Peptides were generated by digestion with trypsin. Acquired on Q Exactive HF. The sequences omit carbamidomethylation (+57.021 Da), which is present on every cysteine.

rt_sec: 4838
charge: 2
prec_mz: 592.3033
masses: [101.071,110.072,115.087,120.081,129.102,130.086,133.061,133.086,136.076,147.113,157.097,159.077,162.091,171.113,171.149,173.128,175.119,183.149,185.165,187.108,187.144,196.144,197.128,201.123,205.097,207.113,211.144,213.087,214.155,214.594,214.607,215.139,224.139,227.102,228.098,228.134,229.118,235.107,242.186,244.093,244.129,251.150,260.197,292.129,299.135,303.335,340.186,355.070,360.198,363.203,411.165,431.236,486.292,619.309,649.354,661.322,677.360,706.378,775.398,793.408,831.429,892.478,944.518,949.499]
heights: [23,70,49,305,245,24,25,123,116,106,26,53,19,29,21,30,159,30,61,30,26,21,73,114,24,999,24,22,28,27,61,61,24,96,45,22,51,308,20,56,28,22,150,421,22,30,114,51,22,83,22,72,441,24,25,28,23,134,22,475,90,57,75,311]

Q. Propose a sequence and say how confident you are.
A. SFGVSGYPELK
Match probability: 0.99
Close rivals: none

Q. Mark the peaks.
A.
120.08	immonium F
129.10	y1-H2O
130.09	y1-NH3
136.08	immonium Y
147.11	y1
157.10	int. GV
187.11	int. VS
205.10	int. FG
207.11	a2
227.10	int. PE
235.11	b2
242.19	y2-H2O
244.13	int. GVS
260.20	y2
292.13	b3
340.19	int. PEL
486.29	y4
649.35	y5
706.38	y6
775.40	y7-H2O
793.41	y7
892.48	y8
949.50	y9

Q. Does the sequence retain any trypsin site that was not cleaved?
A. Missed cleavages: none.

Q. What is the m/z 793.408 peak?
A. m/z 793.408 is identified as y7, representing the last 7 residues (SGYPELK), charge 1+.

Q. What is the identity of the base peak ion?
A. m/z 207.113 corresponds to a2, i.e. the first 2 residues (SF), charge 1+, minus CO.